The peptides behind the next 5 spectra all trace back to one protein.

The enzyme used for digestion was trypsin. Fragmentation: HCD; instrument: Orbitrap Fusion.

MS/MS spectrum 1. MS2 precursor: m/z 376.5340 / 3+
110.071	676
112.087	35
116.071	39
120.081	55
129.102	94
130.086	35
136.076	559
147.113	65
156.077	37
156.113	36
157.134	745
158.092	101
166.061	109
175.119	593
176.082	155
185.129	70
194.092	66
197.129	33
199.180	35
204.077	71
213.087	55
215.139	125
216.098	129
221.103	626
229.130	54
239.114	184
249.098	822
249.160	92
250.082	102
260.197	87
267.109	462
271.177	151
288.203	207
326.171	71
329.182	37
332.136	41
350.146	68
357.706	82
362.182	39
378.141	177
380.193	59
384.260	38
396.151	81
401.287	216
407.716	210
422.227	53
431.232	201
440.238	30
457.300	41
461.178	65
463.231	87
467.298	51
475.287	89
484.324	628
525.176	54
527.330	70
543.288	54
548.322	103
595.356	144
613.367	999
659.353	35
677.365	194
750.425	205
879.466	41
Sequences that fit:
1. ALEHEM(+15.99)LLR	almost certain, 99%
Ion assignments:
| m/z | ion |
|---|---|
| 110.071 | imm. H |
| 112.087 | imm. R-NH3 |
| 157.134 | a2 |
| 158.092 | y1-NH3 |
| 175.119 | y1 |
| 185.129 | b2 |
| 271.177 | y2-NH3 |
| 288.203 | y2 |
| 362.182 | internal LEH-H2O |
| 378.141 | internal EHE-H2O |
| 380.193 | internal LEH |
| 384.260 | y3-NH3 |
| 396.151 | internal EHE |
| 401.287 | y3 |
| 407.716 | y6²⁺ |
| 463.231 | y7-H2O²⁺ |
| 484.324 | y4-CH4SO |
| 548.322 | y4 |
| 613.367 | y5-CH4SO |
| 659.353 | y5-H2O |
| 677.365 | y5 |
| 750.425 | y6-CH4SO |
| 879.466 | y7-CH4SO |

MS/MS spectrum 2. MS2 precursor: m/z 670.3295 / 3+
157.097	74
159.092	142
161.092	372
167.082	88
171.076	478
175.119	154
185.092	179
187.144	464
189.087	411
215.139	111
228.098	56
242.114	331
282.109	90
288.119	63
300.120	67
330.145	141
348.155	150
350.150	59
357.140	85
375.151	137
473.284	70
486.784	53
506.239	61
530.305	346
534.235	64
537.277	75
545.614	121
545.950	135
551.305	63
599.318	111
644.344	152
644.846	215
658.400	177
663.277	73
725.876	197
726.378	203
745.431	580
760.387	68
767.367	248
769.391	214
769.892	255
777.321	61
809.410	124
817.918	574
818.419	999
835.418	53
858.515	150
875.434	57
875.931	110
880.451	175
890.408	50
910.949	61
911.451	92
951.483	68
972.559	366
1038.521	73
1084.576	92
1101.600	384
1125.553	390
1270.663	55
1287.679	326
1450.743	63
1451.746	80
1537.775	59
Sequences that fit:
1. STADPSYWENISKGGLQR	almost certain, 99%
Ion assignments:
| m/z | ion |
|---|---|
| 157.097 | internal PS-CO |
| 159.092 | imm. W |
| 161.092 | a2 |
| 167.082 | internal PS-H2O |
| 171.076 | b2-H2O |
| 175.119 | y1 |
| 185.092 | internal PS |
| 189.087 | b2 |
| 242.114 | b3-H2O |
| 282.109 | internal DPS-H2O |
| 288.119 | internal TAD |
| 300.120 | internal DPS |
| 330.145 | internal PSY-H2O |
| 348.155 | internal PSY |
| 350.150 | internal YW |
| 357.140 | b4-H2O |
| 375.151 | b4 |
| 473.284 | y4 |
| 486.784 | y9²⁺ |
| 530.305 | y5 |
| 534.235 | internal PSYW |
| 551.305 | y10²⁺ |
| 644.344 | y11²⁺ |
| 644.846 | y11²⁺ isotope |
| 658.400 | y6 |
| 663.277 | internal PSYWE |
| 725.876 | y12²⁺ |
| 726.378 | y12²⁺ isotope |
| 745.431 | y7 |
| 760.387 | y13-H2O²⁺ |
| 769.391 | y13²⁺ |
| 769.892 | y13²⁺ isotope |
| 777.321 | internal PSYWEN |
| 809.410 | y14-NH3²⁺ |
| 817.918 | y14²⁺ |
| 818.419 | y14²⁺ isotope |
| 858.515 | y8 |
| 875.434 | y15²⁺ |
| 875.931 | y15²⁺ isotope |
| 910.949 | y16²⁺ |
| 911.451 | y16²⁺ isotope |
| 972.559 | y9 |
| 1084.576 | y10-NH3 |
| 1101.600 | y10 |
| 1270.663 | y11-NH3 |
| 1287.679 | y11 |
| 1450.743 | y12 |
| 1451.746 | y12 isotope |
| 1537.775 | y13 |

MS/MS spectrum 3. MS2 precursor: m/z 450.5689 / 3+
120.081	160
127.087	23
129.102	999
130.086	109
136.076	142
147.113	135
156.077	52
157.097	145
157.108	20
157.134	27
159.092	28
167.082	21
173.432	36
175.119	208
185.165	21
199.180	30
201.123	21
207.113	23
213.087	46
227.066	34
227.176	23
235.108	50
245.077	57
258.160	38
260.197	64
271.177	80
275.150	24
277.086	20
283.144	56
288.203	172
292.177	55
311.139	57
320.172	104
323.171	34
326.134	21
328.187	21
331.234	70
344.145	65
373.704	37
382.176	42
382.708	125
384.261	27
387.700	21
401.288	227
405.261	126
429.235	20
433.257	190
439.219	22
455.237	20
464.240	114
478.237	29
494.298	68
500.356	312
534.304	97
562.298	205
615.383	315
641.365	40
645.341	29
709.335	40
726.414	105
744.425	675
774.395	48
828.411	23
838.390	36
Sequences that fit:
1. RYLEM(+15.99)FYALK	almost certain, 99%
Ion assignments:
| m/z | ion |
|---|---|
| 120.081 | imm. F |
| 129.102 | y1-H2O |
| 130.086 | y1-NH3 |
| 136.076 | imm. Y |
| 147.113 | y1 |
| 260.197 | y2 |
| 292.177 | a2 |
| 320.172 | b2 |
| 331.234 | y3 |
| 382.176 | internal FYA |
| 405.261 | a3 |
| 429.235 | p-CH4SO³⁺ |
| 433.257 | b3 |
| 494.298 | y4 |
| 534.304 | a4 |
| 562.298 | b4 |
| 641.365 | y5 |
| 709.335 | b5 |
| 838.390 | b6-H2O |

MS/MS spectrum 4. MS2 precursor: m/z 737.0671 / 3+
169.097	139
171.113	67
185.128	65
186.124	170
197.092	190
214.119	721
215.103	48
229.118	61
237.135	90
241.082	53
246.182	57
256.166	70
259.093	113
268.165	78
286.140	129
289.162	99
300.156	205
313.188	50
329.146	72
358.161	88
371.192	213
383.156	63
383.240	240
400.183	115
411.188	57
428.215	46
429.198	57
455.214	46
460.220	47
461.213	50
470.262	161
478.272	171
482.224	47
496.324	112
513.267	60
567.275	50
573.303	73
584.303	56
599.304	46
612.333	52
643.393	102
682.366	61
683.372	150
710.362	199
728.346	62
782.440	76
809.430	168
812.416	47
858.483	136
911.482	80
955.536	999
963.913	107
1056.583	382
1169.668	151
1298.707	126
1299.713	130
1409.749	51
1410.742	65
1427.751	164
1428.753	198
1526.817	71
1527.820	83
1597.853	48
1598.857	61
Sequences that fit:
1. VNVDALAVEELTPSQFLHVK	almost certain, 99%
Ion assignments:
| m/z | ion |
|---|---|
| 171.113 | internal AV |
| 185.128 | internal AL |
| 186.124 | a2 |
| 197.092 | b2-NH3 |
| 214.119 | b2 |
| 215.103 | internal VD |
| 229.118 | internal VE |
| 237.135 | internal HV |
| 241.082 | internal EE-H2O |
| 246.182 | y2 |
| 256.166 | internal ALA |
| 259.093 | internal EE |
| 286.140 | internal VDA |
| 300.156 | internal DAL |
| 313.188 | b3 |
| 329.146 | internal NVD |
| 358.161 | internal VEE |
| 371.192 | internal DALA |
| 383.240 | y3 |
| 400.183 | internal NVDA |
| 411.188 | b4-NH3 |
| 428.215 | b4 |
| 429.198 | internal AVEE |
| 460.220 | internal PSQF |
| 478.272 | y8²⁺ |
| 482.224 | b5-NH3 |
| 496.324 | y4 |
| 573.303 | internal PSQFL |
| 612.333 | b6 |
| 643.393 | y5 |
| 683.372 | b7 |
| 710.362 | internal PSQFLH |
| 782.440 | b8 |
| 858.483 | y7 |
| 911.482 | b9 |
| 955.536 | y8 |
| 1056.583 | y9 |
| 1169.668 | y10 |
| 1298.707 | y11 |
| 1299.713 | y11 isotope |
| 1409.749 | y12-H2O |
| 1410.742 | y12-H2O isotope |
| 1427.751 | y12 |
| 1428.753 | y12 isotope |
| 1526.817 | y13 |
| 1527.820 | y13 isotope |
| 1597.853 | y14 |
| 1598.857 | y14 isotope |

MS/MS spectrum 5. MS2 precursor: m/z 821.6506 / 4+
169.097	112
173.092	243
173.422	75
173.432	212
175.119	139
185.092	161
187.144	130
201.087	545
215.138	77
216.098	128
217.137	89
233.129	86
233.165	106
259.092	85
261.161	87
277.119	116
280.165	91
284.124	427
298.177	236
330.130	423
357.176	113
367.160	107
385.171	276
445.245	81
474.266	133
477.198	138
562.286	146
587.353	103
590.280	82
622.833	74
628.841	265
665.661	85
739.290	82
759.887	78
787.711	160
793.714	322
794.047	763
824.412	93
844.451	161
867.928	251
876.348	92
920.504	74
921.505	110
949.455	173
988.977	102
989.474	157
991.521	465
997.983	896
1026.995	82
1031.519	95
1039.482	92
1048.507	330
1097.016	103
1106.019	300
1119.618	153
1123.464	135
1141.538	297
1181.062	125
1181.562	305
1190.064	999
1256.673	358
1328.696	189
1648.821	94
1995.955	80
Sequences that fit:
1. AEEFLTTIPADTPYSEFDHKFQEIGLER	almost certain, 99%
Ion assignments:
| m/z | ion |
|---|---|
| 169.097 | internal PA |
| 173.092 | a2 |
| 175.119 | y1 |
| 187.144 | internal LT-CO |
| 201.087 | b2 |
| 215.138 | internal LT |
| 233.165 | internal FL-CO |
| 259.092 | internal EE |
| 261.161 | internal FL |
| 277.119 | internal EF |
| 284.124 | internal PAD |
| 330.130 | b3 |
| 385.171 | internal PADT |
| 474.266 | y4 |
| 477.198 | b4 |
| 562.286 | a5 |
| 587.353 | y5 |
| 590.280 | b5 |
| 628.841 | y10²⁺ |
| 665.661 | y16³⁺ |
| 739.290 | internal PYSEFD |
| 759.887 | y12²⁺ |
| 793.714 | y20³⁺ |
| 794.047 | y20³⁺ isotope |
| 824.412 | y13²⁺ |
| 844.451 | y7 |
| 867.928 | y14²⁺ |
| 949.455 | y15²⁺ |
| 988.977 | y16-H2O²⁺ |
| 989.474 | y16-NH3²⁺ |
| 991.521 | y8 |
| 997.983 | y16²⁺ |
| 1048.507 | y17²⁺ |
| 1097.016 | y18-H2O²⁺ |
| 1106.019 | y18²⁺ |
| 1119.618 | y9 |
| 1141.538 | y19²⁺ |
| 1181.062 | y20-H2O²⁺ |
| 1181.562 | y20-NH3²⁺ |
| 1190.064 | y20²⁺ |
| 1256.673 | y10 |

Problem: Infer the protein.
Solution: Sucrose synthase (SBSS2, Q6SJP5, Beta vulgaris).

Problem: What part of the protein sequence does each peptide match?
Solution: VNVDALAVEELTPSQFLHVK (97-116), AEEFLTTIPADTPYSEFDHKFQEIGLER (208-235), ALEHEMLLR (309-317), STADPSYWENISKGGLQR (726-743), RYLEMFYALK (780-789).

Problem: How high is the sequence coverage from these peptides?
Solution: Of the 805 residues in the protein, the peptides cover 85, or 11%.